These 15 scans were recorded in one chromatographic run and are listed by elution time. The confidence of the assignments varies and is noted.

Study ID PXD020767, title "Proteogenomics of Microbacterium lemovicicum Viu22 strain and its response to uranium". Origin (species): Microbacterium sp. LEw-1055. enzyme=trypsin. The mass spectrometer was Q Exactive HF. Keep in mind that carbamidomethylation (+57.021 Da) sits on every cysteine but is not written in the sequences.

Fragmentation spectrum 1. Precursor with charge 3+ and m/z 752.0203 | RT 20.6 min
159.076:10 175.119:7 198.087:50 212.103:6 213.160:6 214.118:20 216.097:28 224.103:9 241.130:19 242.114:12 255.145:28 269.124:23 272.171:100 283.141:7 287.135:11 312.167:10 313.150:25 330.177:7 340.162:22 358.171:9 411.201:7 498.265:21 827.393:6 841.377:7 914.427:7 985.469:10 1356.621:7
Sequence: AGSAAAGAADRPSADASSNGAPEPR
Estimated confidence: 90%
Modifications: none
Elemental formula: C89H144N32O37
Peak assignments:
y1+	175.119
y2+	272.171
y4+	498.265
y8+	827.393
y9+	914.427
y10+	985.469
b3+	216.097
b4+	287.135
b5+	358.171
y2-NH3+	255.145
b3-H2O+	198.087
b4-H2O+	269.124
b5-H2O+	340.162
b6-H2O+	411.201
a5+	330.177
int(SA)	159.076
int(AAA)	214.118

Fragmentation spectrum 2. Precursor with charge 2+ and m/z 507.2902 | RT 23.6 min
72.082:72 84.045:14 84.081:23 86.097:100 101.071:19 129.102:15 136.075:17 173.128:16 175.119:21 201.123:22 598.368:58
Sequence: LSSQPGVAVR
Estimated confidence: 90%
Modifications: none
Elemental formula: C43H76N14O14
Peak assignments:
y1+	175.119
y6+	598.368
b2+	201.123
a2+	173.128
immonium V	72.082
immonium Q-NH3	84.045
immonium L/I	86.097
immonium Q	101.071

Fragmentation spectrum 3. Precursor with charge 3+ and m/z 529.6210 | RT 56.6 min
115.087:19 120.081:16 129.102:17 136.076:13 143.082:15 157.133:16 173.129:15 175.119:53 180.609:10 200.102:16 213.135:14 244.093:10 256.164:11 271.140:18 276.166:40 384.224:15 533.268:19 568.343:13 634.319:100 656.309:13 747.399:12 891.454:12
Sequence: QAAILAAGGSITQETR
Estimated confidence: 99%
Modifications: none
Elemental formula: C66H115N21O24
Peak assignments:
y1+	175.119
y2+	276.166
y4+	533.268
y5+	634.319
y6+	747.399
y8+	891.454
b2+	200.102
b3+	271.140
b4+	384.224
b6+	568.343
int(AA-CO)	115.087
int(AA)	143.082
int(AAI)	256.164

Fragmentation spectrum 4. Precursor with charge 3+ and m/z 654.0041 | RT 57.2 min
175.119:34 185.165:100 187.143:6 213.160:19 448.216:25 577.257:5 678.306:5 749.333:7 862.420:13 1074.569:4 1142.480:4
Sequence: VIGTEDDRLVLATESGER
Estimated confidence: 90%
Modifications: none
Elemental formula: C81H138N24O32
Peak assignments:
y1+	175.119
y4+	448.216
y5+	577.257
y6+	678.306
y7+	749.333
y8+	862.420
y10+	1074.569
b2+	213.160
a2+	185.165

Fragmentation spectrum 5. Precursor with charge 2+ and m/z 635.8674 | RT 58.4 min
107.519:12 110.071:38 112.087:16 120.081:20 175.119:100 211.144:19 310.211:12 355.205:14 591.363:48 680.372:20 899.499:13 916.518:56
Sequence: TPRPLDAFVVR
Estimated confidence: 90%
Modifications: none
Elemental formula: C58H95N17O15
Peak assignments:
y1+	175.119
y5+	591.363
y8+	916.518
b3+	355.205
b6+	680.372
y8-NH3+	899.499
int(PL)	211.144
immonium R-NH3	112.087
immonium F	120.081

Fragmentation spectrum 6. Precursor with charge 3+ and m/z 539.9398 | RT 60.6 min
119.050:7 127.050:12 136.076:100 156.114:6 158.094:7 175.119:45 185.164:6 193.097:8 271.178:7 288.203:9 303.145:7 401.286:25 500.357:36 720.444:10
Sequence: GDYRYNEGYVLLR
Estimated confidence: 90%
Modifications: none
Elemental formula: C73H108N20O22
Peak assignments:
y1+	175.119
y2+	288.203
y3+	401.286
y4+	500.357
y6+	720.444
y1-NH3+	158.094
y2-NH3+	271.178
immonium Y	136.076

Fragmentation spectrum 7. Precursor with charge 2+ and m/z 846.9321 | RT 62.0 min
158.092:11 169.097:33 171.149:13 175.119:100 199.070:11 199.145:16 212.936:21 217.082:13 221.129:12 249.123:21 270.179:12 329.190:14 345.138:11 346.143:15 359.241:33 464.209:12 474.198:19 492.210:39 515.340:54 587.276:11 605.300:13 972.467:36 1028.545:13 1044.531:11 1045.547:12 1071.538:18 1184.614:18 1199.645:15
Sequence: AGDTFIVTEEDRLAR
Estimated confidence: 90%
Modifications: none
Elemental formula: C72H117N21O26
Peak assignments:
y1+	175.119
y3+	359.241
y4+	515.340
b4+	345.138
b5+	492.210
b6+	605.300
y1-NH3+	158.092
y8-NH3+	972.467
y9-NH3+	1071.538
y10-NH3+	1184.614
b5-H2O+	474.198
b6-H2O+	587.276
int(DT-H2O)	199.070
int(DT)	217.082
int(TF-CO)	221.129
int(TF)	249.123

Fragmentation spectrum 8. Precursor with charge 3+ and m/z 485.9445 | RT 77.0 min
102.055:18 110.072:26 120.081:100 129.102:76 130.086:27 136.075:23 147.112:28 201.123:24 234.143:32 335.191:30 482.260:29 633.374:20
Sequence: VPHSVLVEIFTSK
Estimated confidence: 65%
Also possible: VPHSVLVELFTSK - 25%
These differ only by I and L, which have the same mass.
Peak assignments for the first candidate:
y1+	147.112
y2+	234.143
y3+	335.191
y4+	482.260
b6+	633.374
y1-H2O+	129.102
y1-NH3+	130.086
immonium E	102.055
immonium H	110.072
immonium F	120.081

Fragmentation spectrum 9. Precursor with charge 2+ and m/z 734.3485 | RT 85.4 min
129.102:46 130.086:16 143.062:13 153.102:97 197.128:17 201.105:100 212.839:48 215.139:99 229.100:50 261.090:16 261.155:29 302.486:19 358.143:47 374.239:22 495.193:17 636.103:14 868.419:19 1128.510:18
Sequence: ELPMEYAMELNK
Estimated confidence: 90%
Modifications: none
Elemental formula: C64H102N14O21S2
Peak assignments:
y2+	261.155
y3+	374.239
y7+	868.419
y9+	1128.510
y1-H2O+	129.102
y1-NH3+	130.086
a2+	215.139
int(PME)	358.143
int(MEYA)	495.193

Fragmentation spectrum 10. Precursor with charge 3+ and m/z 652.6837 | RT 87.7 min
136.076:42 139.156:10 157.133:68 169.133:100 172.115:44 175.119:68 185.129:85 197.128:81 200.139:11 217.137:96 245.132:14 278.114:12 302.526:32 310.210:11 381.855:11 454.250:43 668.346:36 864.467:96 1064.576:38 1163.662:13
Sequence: MLASYNLVSLPVVDAAHR
Estimated confidence: 90%
Modifications: none
Elemental formula: C87H142N24O25S
Peak assignments:
y1+	175.119
y4+	454.250
y6+	668.346
y8+	864.467
y10+	1064.576
y11+	1163.662
b2+	245.132
a2+	217.137
int(LA-CO)	157.133
int(PV-CO)	169.133
int(LA)	185.129
int(PV)	197.128
int(YN)	278.114
int(LPV)	310.210
immonium Y	136.076

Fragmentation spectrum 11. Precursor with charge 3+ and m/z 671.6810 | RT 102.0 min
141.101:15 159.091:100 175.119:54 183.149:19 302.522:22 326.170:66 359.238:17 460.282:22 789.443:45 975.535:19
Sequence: SAPIDPTSTPAWSELTALR
Estimated confidence: 90%
Modifications: none
Elemental formula: C89H141N23O30
Peak assignments:
y1+	175.119
y3+	359.238
y4+	460.282
y7+	789.443
y8+	975.535
int(PID)	326.170
immonium W	159.091

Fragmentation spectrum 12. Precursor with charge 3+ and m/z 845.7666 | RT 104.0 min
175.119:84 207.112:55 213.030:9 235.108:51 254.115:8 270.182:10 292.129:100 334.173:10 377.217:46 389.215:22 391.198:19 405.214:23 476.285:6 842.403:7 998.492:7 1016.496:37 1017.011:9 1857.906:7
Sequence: AYGIVPSSFLGALGADAGVERDVDR
Estimated confidence: 90%
Modifications: none
Elemental formula: C111H175N31O37
Peak assignments:
y1+	175.119
y3+	389.215
b2+	235.108
b3+	292.129
b4+	405.214
y9-H2O+	998.492
a2+	207.112
a4+	377.217
int(GIV)	270.182
int(YGI)	334.173

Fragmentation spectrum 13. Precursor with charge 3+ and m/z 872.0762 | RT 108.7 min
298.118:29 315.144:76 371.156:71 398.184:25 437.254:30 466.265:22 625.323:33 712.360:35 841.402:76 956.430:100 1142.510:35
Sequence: WQTLPTPTGDVFEWDESSTYVR
Estimated confidence: 90%
Modifications: none
Elemental formula: C119H168N28O39
Peak assignments:
y3+	437.254
y5+	625.323
y6+	712.360
y7+	841.402
y8+	956.430
y9+	1142.510
b2+	315.144
b2-NH3+	298.118
b3-H2O+	398.184
int(PTGD)	371.156

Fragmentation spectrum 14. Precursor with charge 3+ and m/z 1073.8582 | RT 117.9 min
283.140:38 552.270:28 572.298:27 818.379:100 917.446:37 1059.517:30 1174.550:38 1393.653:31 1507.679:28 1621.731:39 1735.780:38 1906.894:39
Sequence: TVAQATSNAAAASVAGLDLDAFDAAVHEVYDR
Estimated confidence: 90%
Modifications: none
Elemental formula: C138H215N39O50
Peak assignments:
y4+	552.270
y6+	818.379
y7+	917.446
y9+	1059.517
y10+	1174.550
y13+	1507.679
y15+	1735.780
b6+	572.298

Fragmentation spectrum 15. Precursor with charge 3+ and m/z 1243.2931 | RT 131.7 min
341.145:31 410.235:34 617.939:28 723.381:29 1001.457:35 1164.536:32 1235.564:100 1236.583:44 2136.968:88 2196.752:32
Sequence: QQTIPALQDGSINLIPEYNGNLLAYYDTAFTQR
Estimated confidence: 60%
Peak assignments:
y6+	723.381
y8+	1001.457
y9+	1164.536
y10+	1235.564
b3-NH3+	341.145